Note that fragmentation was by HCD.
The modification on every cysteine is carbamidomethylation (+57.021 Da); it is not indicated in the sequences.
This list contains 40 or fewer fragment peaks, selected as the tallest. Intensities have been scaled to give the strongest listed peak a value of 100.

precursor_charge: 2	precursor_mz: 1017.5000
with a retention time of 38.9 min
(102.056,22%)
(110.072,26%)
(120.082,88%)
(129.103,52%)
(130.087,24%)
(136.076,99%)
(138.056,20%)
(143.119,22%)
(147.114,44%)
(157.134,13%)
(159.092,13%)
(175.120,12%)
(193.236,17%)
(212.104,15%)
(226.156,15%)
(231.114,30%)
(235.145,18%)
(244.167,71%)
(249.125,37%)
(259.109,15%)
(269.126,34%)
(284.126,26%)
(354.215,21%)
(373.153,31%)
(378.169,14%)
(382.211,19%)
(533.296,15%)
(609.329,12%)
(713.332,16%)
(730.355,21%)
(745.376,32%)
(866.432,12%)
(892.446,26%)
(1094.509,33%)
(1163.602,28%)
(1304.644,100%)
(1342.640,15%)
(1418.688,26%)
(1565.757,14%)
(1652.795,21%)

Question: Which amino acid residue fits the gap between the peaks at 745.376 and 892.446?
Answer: The gap comes to 147.070. The residue that fits is phenylalanine (F), residue mass 147.068.

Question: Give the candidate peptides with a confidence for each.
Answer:
#1 PNGLSFNPISDFPDTTSPK: 99%

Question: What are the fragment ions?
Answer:
  1304.64 y12
  120.08 Imm-F
  244.17 y2
  129.10 y1-18
  147.11 y1
  269.13 b3
  1094.51 y10
  745.38 y7
  892.45 y8
  1418.69 y13
  130.09 y1-17
  730.36 b7
  1652.80 y15
  354.22 a4
  382.21 b4
  713.33 b7-17
  212.10 b2
  533.30 y5
  226.16 y2-18
  1565.76 y14

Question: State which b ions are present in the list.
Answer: b2, b3, b4 and b7.

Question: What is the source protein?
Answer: Kininogen-1 (KNG1, P01042), residues 595 to 613.

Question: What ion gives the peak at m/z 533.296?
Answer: At m/z 533.296 the ion is y5, which denotes the last 5 residues (TTSPK), charge 1+.

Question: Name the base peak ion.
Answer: The peak at m/z 1304.644 belongs to y12, i.e. the last 12 residues (PISDFPDTTSPK), charge 1+.